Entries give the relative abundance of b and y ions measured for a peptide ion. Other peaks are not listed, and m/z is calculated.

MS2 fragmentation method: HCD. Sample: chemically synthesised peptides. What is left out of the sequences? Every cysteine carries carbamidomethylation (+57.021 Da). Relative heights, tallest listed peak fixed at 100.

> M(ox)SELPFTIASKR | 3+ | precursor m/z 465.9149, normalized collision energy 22
231.145	3	y_4++
235.075	10	b_2
287.687	7	y_5++
338.211	9	y_6++
364.117	4	b_3
390.246	9	y_3
411.745	1	y_7++
460.272	100	y_8++
461.283	30	y_4
477.201	7	b_4
516.814	30	y_9++
574.254	3	b_5
574.367	14	y_5
581.335	23	y_10++
624.851	30	y_11++
675.415	7	y_6
721.323	4	b_6
822.370	3	b_7
919.536	4	y_8

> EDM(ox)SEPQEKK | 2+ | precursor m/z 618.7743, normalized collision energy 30
147.113	12	y_1
245.077	6	b_2
275.208	21	y_2
392.112	8	b_3
404.250	7	y_3
423.222	2	y_7++
479.144	2	b_4
496.740	37	y_8++
532.309	3	y_4
554.253	16	y_9++
608.187	5	b_5
629.362	100	y_5
758.404	12	y_6
845.436	35	y_7
962.341	3	b_8
992.472	5	y_8

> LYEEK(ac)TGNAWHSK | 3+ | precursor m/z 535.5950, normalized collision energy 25
147.113	1	y_1
234.145	5	y_2
277.155	20	b_2
371.204	5	y_3
371.685	1	y_6++
400.196	2	y_7++
406.197	3	b_3
450.720	3	y_8++
524.751	1	b_9++
535.773	14	y_9++
557.283	6	y_4
600.294	14	y_10++
628.320	5	y_5
664.815	100	y_11++
705.345	2	b_5
742.363	3	y_6
746.347	63	y_12++
799.385	8	y_7
900.432	8	y_8
1070.538	2	y_9

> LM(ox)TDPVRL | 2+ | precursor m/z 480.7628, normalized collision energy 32
132.102	3	y_1
242.666	4	y_4++
261.127	17	b_2
288.203	4	y_2
362.174	2	b_3
387.271	2	y_3
415.215	10	b_7++
424.221	4	y_7++
477.201	3	b_4
484.324	100	y_4
599.351	15	y_5
700.399	64	y_6
829.424	3	b_7
847.434	13	y_7

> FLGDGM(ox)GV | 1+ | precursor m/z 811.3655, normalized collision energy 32
118.086	2	y_1
175.108	10	y_2
261.160	67	b_2
318.181	22	b_3
322.143	100	y_3
379.165	44	y_4
433.208	42	b_4
494.192	19	y_5
551.213	86	y_6
637.265	23	b_6
664.297	40	y_7
694.286	13	b_7

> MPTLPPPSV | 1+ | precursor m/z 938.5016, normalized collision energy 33
205.118	2	y_2
229.101	5	b_2
302.171	20	y_3
330.148	9	b_3
399.224	77	y_4
443.232	4	b_4
496.277	100	y_5
540.285	3	b_5
609.361	3	y_6

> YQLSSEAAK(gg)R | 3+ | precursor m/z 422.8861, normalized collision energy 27
175.119	23	y_1
209.132	3	y_2++
244.651	7	y_3++
280.169	11	y_4++
292.129	67	b_2
388.206	8	y_6++
405.213	20	b_3
417.257	50	y_2
431.723	5	y_7++
488.294	100	y_3
492.245	7	b_4
559.331	94	y_4
579.277	5	b_5
688.374	19	y_5
708.320	11	b_6
775.406	27	y_6
779.357	3	b_7
862.438	24	y_7